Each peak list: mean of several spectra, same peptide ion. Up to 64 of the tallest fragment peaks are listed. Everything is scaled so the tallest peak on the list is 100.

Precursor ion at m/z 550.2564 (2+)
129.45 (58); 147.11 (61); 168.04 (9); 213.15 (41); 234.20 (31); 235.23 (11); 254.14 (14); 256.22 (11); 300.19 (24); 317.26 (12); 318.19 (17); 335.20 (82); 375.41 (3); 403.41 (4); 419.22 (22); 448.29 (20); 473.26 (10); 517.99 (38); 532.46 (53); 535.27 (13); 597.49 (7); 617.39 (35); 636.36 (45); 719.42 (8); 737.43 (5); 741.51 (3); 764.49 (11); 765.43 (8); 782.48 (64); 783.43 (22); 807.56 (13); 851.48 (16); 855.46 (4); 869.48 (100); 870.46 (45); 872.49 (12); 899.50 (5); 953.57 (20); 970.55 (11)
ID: ETSFYHTSK
Match probability: 99%
Other candidates: none in contention
Modified residues: none | Molecular formula: C49H70N12O17 | Calculated monoisotopic mass: 1098.4982 Da | Explained intensity: 58% | Cleavages seen: 6 of 8 | Order not fixed by the main ion series: F4-H6
Peak annotations: y1 147.11, b2-H2O 213.15, y2 234.20, b3-H2O 300.19, y3-H2O 317.26, b3 318.19, y3 335.20, a6 737.43, y6-H2O 764.49, y6 782.48, y6 M+1 783.43, y7-H2O 851.48, y7 869.48, y7 M+1 870.46, b8 or y8-NH3 953.57, y8 970.55

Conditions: Source species: Zea mays. How were the ions fragmented? By HCD. The fragment scans are low resolution (about ±0.5 m/z).